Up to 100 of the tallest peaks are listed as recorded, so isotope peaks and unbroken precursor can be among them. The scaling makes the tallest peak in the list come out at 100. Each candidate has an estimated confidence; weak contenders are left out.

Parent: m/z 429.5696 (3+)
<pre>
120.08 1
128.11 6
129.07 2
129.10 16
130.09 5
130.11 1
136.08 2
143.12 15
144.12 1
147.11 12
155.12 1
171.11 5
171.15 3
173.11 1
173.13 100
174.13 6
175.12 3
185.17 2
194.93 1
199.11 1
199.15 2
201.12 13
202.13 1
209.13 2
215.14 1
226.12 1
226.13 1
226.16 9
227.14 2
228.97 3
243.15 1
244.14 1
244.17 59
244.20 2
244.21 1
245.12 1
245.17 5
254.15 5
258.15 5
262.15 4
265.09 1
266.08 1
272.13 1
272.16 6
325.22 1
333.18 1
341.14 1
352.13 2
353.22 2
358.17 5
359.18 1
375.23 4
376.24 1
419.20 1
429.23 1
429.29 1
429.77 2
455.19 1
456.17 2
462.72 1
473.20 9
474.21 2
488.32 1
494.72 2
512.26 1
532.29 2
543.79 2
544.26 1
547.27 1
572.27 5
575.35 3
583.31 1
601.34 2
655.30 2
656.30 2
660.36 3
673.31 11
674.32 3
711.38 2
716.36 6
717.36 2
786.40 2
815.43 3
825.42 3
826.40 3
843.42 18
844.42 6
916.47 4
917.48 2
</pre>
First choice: SIGLTVDNKDPK, 0.99
PTMs: none | Elemental formula: C55H95N15O20 | Share of listed intensity explained: 68%
Peak assignments:
* 147.11 = y1
* 244.17 = y2
* 601.34 = y5
* 716.36 = y6
* 815.43 = y7
* 916.47 = y8
* 543.79 = y10++
* 201.12 = b2
* 258.15 = b3
* 129.10 = y1-H2O
* 130.09 = y1-NH3
* 226.16 = y2-H2O
* 227.14 = y2-NH3
* 353.22 = b4-H2O
* 173.13 = a2
* 143.12 = int(IG-CO)
* 171.11 = int(IG)
* 215.14 = int(LT)
* 243.15 = int(NK)
* 254.15 = int(GLT-H2O)
* 272.16 = int(GLT)
* 358.17 = int(DNK)
* 473.20 = int(DNKD)
* 130.11 = y1-H2O iso1
* 144.12 = int(IG-CO) iso1
* 174.13 = a2 iso1
* 202.13 = b2 iso1
* 359.18 = int(DNK) iso1
* 474.21 = int(DNKD) iso1
* 717.36 = y6 iso1

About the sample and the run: Proteolysis: trypsin. Precursors were fragmented using HCD; instrument: Orbitrap Exploris 480.